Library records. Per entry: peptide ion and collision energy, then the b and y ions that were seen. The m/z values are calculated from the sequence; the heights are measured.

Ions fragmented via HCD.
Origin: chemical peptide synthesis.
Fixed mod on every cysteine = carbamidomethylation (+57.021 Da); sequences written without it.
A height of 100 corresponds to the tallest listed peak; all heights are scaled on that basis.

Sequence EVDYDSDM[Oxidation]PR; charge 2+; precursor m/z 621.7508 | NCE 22
175.119 | 1 <y1>; 229.118 | 30 <b2>; 272.172 | 31 <y2>; 344.145 | 14 <b3>; 419.207 | 11 <y3>;
450.182 | 14 <y7^2+>; 507.209 | 5 <b4>; 507.695 | 17 <y8^2+>; 534.234 | 18 <y4>; 557.229 | 4 <y9^2+>;
621.266 | 67 <y5>; 709.268 | 2 <b6>; 736.293 | 100 <y6>; 824.294 | 1 <b7>; 899.356 | 28 <y7>;
971.330 | 3 <b8>; 1014.383 | 75 <y8>

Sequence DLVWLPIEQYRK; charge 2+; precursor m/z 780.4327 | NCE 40
147.113 | 3 <y1>; 229.118 | 96 <b2>; 303.214 | 4 <y2>; 328.187 | 53 <b3>; 467.261 | 12 <y7^2+>;
514.266 | 17 <b4>; 523.803 | 1 <y8^2+>; 594.336 | 13 <y4>; 627.350 | 3 <b5>; 723.378 | 12 <y5>;
836.462 | 7 <y6>; 933.515 | 100 <y7>; 1046.599 | 21 <y8>; 1232.679 | 15 <y9>; 1331.747 | 2 <y10>

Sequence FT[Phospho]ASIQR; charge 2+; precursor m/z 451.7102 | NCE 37
175.119 | 57 <y1>; 303.178 | 28 <y2>; 329.090 | 2 <b2>; 416.262 | 28 <y3>; 503.294 | 100 <y4>;
574.331 | 93 <y5>

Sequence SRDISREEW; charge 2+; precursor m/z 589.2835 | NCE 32
205.097 | 72 <y1>; 244.140 | 9 <b2>; 358.196 | 24 <b6^2+>; 359.167 | 81 <b3>; 422.717 | 37 <b7^2+>;
472.251 | 26 <b4>; 487.239 | 91 <b8^2+>; 559.283 | 13 <b5>; 706.315 | 15 <y5>; 819.400 | 93 <y6>;
934.427 | 100 <y7>; 973.470 | 11 <b8>

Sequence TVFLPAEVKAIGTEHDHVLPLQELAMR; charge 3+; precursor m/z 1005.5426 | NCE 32
175.119 | 10 <y1>; 201.123 | 82 <b2>; 306.159 | 3 <y2>; 348.192 | 93 <b3>; 461.276 | 9 <b4>;
490.281 | 6 <y4>; 619.323 | 3 <y5>; 653.869 | 7 <y11^2+>; 844.433 | 9 <y14^2+>; 923.467 | 13 <y16^2+>;
957.519 | 60 <y8>; 973.013 | 4 <b18^2+>; 980.009 | 12 <y17^2+>; 1015.528 | 21 <y18^2+>; 1029.555 | 3 <b19^2+>;
1056.609 | 3 <b10>; 1070.603 | 37 <y9>; 1079.576 | 21 <y19^2+>; 1129.110 | 15 <y20^2+>; 1169.693 | 13 <b11>;
1193.631 | 6 <y21^2+>; 1229.150 | 9 <y22^2+>; 1277.676 | 100 <y23^2+>; 1306.730 | 21 <y11>; 1334.218 | 9 <y24^2+>;
1407.752 | 9 <y25^2+>; 1421.757 | 7 <y12>; 1558.816 | 4 <y13>; 1845.928 | 6 <y16>

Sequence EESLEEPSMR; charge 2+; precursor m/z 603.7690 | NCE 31
175.119 | 6 <y1>; 259.092 | 20 <b2>; 306.159 | 2 <y2>; 346.124 | 8 <b3>; 393.191 | 4 <y3>;
431.210 | 3 <y7^2+>; 459.209 | 2 <b4>; 490.244 | 100 <y4>; 539.248 | 6 <y9^2+>; 619.287 | 55 <y5>;
748.329 | 78 <y6>; 861.413 | 19 <y7>; 948.445 | 52 <y8>

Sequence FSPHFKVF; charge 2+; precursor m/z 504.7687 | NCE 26
166.086 | 18 <y1>; 235.108 | 12 <b2>; 265.155 | 6 <y2>; 339.192 | 8 <y5^2+>; 387.719 | 100 <y6^2+>;
393.250 | 2 <y3>; 422.229 | 16 <b7^2+>; 431.235 | 13 <y7^2+>; 469.219 | 3 <b4>; 540.318 | 6 <y4>;
616.288 | 3 <b5>; 677.377 | 5 <y5>; 744.383 | 5 <b6>; 774.430 | 19 <y6>; 843.451 | 8 <b7>;
861.462 | 3 <y7>

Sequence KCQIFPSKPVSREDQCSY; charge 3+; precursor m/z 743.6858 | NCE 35
182.081 | 96 <y1>; 269.113 | 64 <y2>; 289.133 | 29 <b2>; 417.191 | 25 <b3>; 429.144 | 14 <y3>;
530.276 | 43 <b4>; 620.767 | 11 <y10^2+>; 677.344 | 79 <b5>; 774.397 | 7 <b6>; 776.857 | 11 <y13^2+>;
836.927 | 14 <b14^2+>; 850.391 | 7 <y14^2+>; 861.429 | 18 <b7>; 900.957 | 7 <b15^2+>; 957.373 | 4 <y7>;
989.524 | 11 <b8>; 1044.405 | 29 <y8>; 1143.474 | 18 <y9>; 1240.526 | 100 <y10>; 1552.706 | 4 <y13>

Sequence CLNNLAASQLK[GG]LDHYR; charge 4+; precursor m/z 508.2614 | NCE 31
175.119 | 19 <y1>; 274.122 | 10 <b2>; 338.182 | 17 <y2>; 388.165 | 15 <b3>; 425.226 | 8 <y9^3+>;
473.249 | 21 <y6^2+>; 475.241 | 22 <y3>; 502.208 | 90 <b4>; 529.791 | 36 <y7^2+>; 590.268 | 22 <y4>;
593.820 | 17 <y8^2+>; 615.292 | 44 <b5>; 637.336 | 76 <y9^2+>; 664.343 | 13 <b11^2+>; 672.855 | 100 <y10^2+>;
703.352 | 47 <y5>; 708.373 | 55 <y11^2+>; 945.490 | 23 <y6>

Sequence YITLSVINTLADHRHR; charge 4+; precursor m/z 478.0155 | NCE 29
175.119 | 15 <y1>; 277.155 | 11 <b2>; 303.173 | 48 <y4^2+>; 312.178 | 5 <y2>; 378.202 | 7 <b3>;
396.205 | 11 <y6^2+>; 452.747 | 19 <y7^2+>; 503.270 | 34 <y8^2+>; 560.292 | 100 <y9^2+>; 578.318 | 8 <b5>;
605.338 | 12 <y4>; 616.834 | 27 <y10^2+>; 666.368 | 8 <y11^2+>; 677.387 | 4 <b6>; 709.884 | 48 <y12^2+>;
766.426 | 4 <y13^2+>

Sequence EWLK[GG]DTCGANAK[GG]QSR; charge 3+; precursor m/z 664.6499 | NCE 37
175.119 | 33 <y1>; 262.151 | 41 <y2>; 316.129 | 24 <b2>; 352.196 | 11 <y5^2+>; 390.210 | 61 <y3>;
632.347 | 66 <y4>; 703.385 | 84 <y5>; 817.427 | 100 <y6>; 888.465 | 32 <y7>; 945.486 | 88 <y8>;
1105.517 | 30 <y9>; 1206.564 | 34 <y10>; 1321.591 | 42 <y11>

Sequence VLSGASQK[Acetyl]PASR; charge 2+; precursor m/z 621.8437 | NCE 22
175.119 | 4 <y1>; 213.160 | 34 <b2>; 262.151 | 5 <y2>; 300.192 | 10 <b3>; 333.188 | 2 <y3>;
357.213 | 2 <b4>; 408.222 | 5 <y7^2+>; 428.250 | 18 <b5>; 430.241 | 70 <y4>; 443.741 | 2 <y8^2+>;
472.251 | 5 <y9^2+>; 515.282 | 5 <b6>; 515.767 | 100 <y10^2+>; 572.309 | 17 <y11^2+>; 600.346 | 28 <y5>;
643.341 | 9 <b7>; 728.405 | 16 <y6>; 813.446 | 34 <b8>; 815.437 | 42 <y7>; 886.474 | 9 <y8>;
943.496 | 17 <y9>; 981.536 | 3 <b10>; 1030.528 | 58 <y10>; 1068.568 | 2 <b11>